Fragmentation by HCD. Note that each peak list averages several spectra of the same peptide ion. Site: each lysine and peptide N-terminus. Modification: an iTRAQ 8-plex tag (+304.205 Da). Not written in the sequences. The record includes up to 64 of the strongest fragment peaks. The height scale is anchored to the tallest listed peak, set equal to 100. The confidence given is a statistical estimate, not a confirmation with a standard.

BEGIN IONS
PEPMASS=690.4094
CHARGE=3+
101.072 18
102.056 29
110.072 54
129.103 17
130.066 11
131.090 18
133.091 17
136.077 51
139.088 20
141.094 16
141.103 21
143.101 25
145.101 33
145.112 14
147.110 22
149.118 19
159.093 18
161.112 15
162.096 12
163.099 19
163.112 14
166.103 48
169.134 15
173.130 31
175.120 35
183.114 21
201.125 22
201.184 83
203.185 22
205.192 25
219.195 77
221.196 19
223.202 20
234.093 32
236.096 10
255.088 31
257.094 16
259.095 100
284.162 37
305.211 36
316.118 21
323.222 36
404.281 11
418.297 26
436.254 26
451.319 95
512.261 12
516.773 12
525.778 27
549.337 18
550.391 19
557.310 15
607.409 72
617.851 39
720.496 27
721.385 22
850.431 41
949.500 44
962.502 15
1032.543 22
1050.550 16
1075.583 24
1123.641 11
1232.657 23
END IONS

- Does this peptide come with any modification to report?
  No, none to report.

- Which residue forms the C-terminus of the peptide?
  K (lysine).

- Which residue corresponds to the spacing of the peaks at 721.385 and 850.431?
  Peak-to-peak difference 129.046; matches glutamate (E), residue mass 129.043.

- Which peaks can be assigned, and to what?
  y1 +K (451.319) | y2 +V (550.391) | y3 +G (607.409) | y4 +L (720.496) | b1 +M (436.254) | b2 +I (549.337) | b4 +GD (721.385) | b5 +E (850.431) | b6 +V (949.500) | b7 +T (1050.550) | b7-H2O (1032.543) | b9-H2O (1232.657) | imm E (102.056) | whole tag (305.211)

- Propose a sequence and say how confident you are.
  {"MIGDEVTVTVLGVK": "99%"}

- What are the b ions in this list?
  b1, b2, b4, b5, b6 and b7.